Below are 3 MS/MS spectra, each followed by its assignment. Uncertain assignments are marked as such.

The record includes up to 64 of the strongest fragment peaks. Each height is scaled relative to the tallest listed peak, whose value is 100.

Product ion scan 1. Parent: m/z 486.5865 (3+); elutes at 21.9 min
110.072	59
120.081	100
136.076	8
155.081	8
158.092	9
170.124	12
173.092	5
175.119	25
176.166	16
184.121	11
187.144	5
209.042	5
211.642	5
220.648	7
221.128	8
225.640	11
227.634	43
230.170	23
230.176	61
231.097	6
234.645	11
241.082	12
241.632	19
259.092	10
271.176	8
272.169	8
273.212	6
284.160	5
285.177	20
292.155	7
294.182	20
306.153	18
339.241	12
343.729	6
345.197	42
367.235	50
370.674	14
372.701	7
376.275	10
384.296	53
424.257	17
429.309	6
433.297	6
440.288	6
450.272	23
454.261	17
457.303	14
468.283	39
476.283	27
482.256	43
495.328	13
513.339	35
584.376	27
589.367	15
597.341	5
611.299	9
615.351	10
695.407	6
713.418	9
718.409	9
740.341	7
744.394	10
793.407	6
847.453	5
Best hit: [+229.1629]-N[+0.9840]HEEEISTLR (99%)
Molecular formula: C58[13C]4H101N16[15N]O23
Bonds covered: 7 of 9
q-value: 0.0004
Source protein: Keratin, type I cytoskeletal 19 (KRT19, P08727)
Matched peaks: Imm-H (110.072) | b2+ (482.256) | b1+ (345.197) | y4+ (476.283) | y1+ (175.119) | intact tag (230.170) | b2++ (241.632) | b3++ (306.153) | a2+ (454.261) | y5+ (589.367) | b4++ (370.674) | y1-NH3+ (158.092) | b3+ (611.299) | y6+ (718.409) | y2-NH3+ (271.176) | b4+ (740.341) | y7+ (847.453)

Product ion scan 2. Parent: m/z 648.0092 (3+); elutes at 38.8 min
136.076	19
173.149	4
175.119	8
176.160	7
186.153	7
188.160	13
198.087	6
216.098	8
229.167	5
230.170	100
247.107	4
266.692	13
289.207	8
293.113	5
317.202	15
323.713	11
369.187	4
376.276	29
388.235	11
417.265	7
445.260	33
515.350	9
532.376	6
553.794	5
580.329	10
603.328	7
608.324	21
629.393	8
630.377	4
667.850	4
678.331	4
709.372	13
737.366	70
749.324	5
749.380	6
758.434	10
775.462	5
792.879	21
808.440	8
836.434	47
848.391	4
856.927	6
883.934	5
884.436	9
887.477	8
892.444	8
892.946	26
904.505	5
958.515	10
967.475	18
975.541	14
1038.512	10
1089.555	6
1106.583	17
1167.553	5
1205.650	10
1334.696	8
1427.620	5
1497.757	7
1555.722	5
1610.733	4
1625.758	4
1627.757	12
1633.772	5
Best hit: [+229.1629]-SQYEVMAEQN[+0.9840]RK[+229.1629] (80%) / [+229.1629]-SQYEVMAEQ[+0.9840]NRK[+229.1629] (20%)
The doubt is over which residue is modified.
Source protein: Keratin, type I cytoskeletal 19 (KRT19, P08727)
Matched peaks, assuming the first: intact tag (230.170) | b4+ (737.366) | b5+ (836.434) | b2+ (445.260) | y1+ (376.276) | b3+ (608.324) | Imm-Y (136.076) | b6+ (967.475) | y7+ (1106.583) | b1+ (317.202) | y6+ (975.541) | a4+ (709.372) | y2++ (266.692) | y4++ (388.235) | a3+ (580.329) | y4-NH3+ (758.434) | y8+ (1205.650) | y6-NH3+ (958.515) | b7+ (1038.512) | y2-NH3+ (515.350) | y9+ (1334.696) | a1+ (289.207) | a5+ (808.440) | y5-NH3+ (887.477) | y3-H2O+ (629.393) | a2+ (417.265) | y8++ (603.328) | y10+ (1497.757) | y2+ (532.376) | y7-NH3+ (1089.555) | y10++ (749.380) | y4+ (775.462) | int(YE) (293.113) | y5+ (904.505) | b8+ (1167.553) | y7++ (553.794) | y3-NH3+ (630.377) | y9++ (667.850)

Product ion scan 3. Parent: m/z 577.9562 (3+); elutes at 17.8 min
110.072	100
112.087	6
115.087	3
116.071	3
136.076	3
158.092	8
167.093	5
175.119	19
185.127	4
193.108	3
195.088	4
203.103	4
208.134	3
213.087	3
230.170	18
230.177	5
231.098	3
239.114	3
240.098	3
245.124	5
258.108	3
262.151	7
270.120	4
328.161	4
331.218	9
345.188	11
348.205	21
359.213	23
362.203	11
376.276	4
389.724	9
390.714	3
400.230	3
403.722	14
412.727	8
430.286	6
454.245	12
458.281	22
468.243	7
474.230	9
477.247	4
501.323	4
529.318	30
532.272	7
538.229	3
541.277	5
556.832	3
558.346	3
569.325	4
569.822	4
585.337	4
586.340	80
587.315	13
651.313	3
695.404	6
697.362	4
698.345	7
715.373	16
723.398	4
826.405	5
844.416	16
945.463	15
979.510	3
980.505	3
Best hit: [+229.1629]-EVAGHTEQLQ[+0.9840]M[+15.9949]SR (99%)
Molecular formula: C68[13C]4H119N20[15N]O26S
Bonds covered: 11 of 12
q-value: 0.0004
Source protein: Keratin, type I cytoskeletal 19 (KRT19, P08727)
Matched peaks: Imm-H (110.072) | b4+ (586.340) | b3+ (529.318) | b1+ (359.213) | b2+ (458.281) | y1+ (175.119) | intact tag (230.170) | y6-CH4SO+ (715.373) | y7-CH4SO+ (844.416) | y8-CH4SO+ (945.463) | b6-H2O++ (403.722) | y5-CH4SO+ (587.315) | y3-CH4SO+ (345.188) | b5++ (362.203) | a1+ (331.218) | y4-CH4SO+ (474.230) | b6++ (412.727) | y1-NH3+ (158.092) | b7-H2O++ (468.243) | b8-H2O++ (532.272) | y2+ (262.151) | a2+ (430.286) | a5+ (695.404) | Imm-R-NH3 (112.087) | int(GH-CO) (167.093) | b8++ (541.277) | y2-NH3+ (245.124) | int(GH) (195.088) | a3+ (501.323) | b5+ (723.398) | b7++ (477.247) | int(TE-CO) (203.103) | int(TE-H2O) (213.087) | int(EQ) (258.108) | int(EQ-H2O) (240.098) | y4+ (538.229) | a4+ (558.346) | int(TE) (231.098) | int(HT) (239.114) | y5+ (651.313)

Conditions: The sample derives from Homo sapiens. Proteins were digested with trypsin. The measurements used Q Exactive HF as the mass spectrometer and HCD for fragmentation.